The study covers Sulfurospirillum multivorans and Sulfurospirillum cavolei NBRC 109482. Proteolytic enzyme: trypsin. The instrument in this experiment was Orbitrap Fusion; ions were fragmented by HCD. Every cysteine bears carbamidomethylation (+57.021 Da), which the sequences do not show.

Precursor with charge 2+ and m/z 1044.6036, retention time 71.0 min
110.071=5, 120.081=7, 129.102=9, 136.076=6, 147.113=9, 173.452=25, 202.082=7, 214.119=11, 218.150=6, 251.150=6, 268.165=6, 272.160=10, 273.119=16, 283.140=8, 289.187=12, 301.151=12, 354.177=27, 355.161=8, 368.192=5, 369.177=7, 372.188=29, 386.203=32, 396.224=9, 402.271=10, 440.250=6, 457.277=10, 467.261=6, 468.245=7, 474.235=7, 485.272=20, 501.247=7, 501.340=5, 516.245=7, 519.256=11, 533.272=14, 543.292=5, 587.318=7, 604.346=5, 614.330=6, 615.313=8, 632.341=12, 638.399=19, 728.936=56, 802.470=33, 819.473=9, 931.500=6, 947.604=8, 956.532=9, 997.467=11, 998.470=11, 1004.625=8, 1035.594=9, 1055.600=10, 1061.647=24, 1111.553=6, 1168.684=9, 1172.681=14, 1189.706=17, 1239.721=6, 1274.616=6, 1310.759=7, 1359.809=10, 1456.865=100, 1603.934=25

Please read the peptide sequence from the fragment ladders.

Precursor: m/z 1044.6036; charge: 2+; neutral mass: 2087.193 Da.

From the C-terminus, the y series, with water plus one proton (19.018) as its origin:
y1 147.113: +128.095 = K
y2 218.150: +71.037 = A
y3 289.187: +71.037 = A
y4 402.271: +113.084 = L/I
y5 501.340: +99.069 = V
y6 638.399: +137.059 = H
y(n) 947.604: +309.205 = unidentified residues
y(n) 1004.625: +57.021 = G
y(n) 1061.647: +57.022 = G
y(n) 1189.706: +128.059 = Q
y(n) 1359.809: +170.103 = maybe A + V, or G + L/I; order not shown
y(n) 1456.865: +97.056 = P
y(n) 1603.934: +147.069 = F
The whole peptide (MH+) lies 484.27 above the last y ion, matching unidentified residues

b series | from N-terminus | start H+ (1.007):
b2 214.119: +213.112 = maybe G + R, or N + V; order not shown
b3 301.151: +87.032 = S
b4 372.188: +71.037 = A
b5 485.272: +113.084 = L/I
b6 632.341: +147.069 = F

Result: [gap 213.112]SALFP[gap 170.103]QGG[gap 309.205]HVLAAK, incomplete where a mass is shown. Leu and Ile weigh the same, so both are written L.

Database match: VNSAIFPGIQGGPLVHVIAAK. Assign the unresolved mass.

213.112 Da is VN, whose residues add up to 213.111.
170.103 Da is GI, whose residues add up to 170.106.
309.205 Da is PLV, whose residues add up to 309.205.
Calculated mass 2087.189 Da; observed 2087.193 Da.

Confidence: 98%
Fragment annotation: 1456.865 [y15]; 728.936 [y15^2]; 802.470 [y16^2]; 386.203 [internal NSAI]; 372.188 [b4]; 354.177 [b4-H2O]; 1603.934 [y16]; 1061.647 [y11]; 485.272 [b5]; 638.399 [y6]; 1189.706 [y12]; 273.119 [internal NSA]; 1172.681 [y12-NH3]; 289.187 [y3]; 301.151 [b3]; 632.341 [b6]; 214.119 [b2]; 402.271 [y4]; 272.160 [y3-NH3]; 457.277 [a5]; 1359.809 [y14]; 396.224 [internal PGIQ]; 129.102 [y1-H2O]; 147.113 [y1]; 1035.594 [precursor-H2O^2]; 355.161 [b4-NH3]; 1004.625 [y10]; 283.140 [b3-H2O]; 947.604 [y9]; 615.313 [b6-NH3]; 120.081 [Imm-F]; 468.245 [b5-NH3]; 202.082 [internal NS]; 467.261 [b5-H2O]; 268.165 [internal PGI]; 614.330 [b6-H2O]; 218.150 [y2]; 501.340 [y5]; 604.346 [a6]; 110.071 [Imm-H]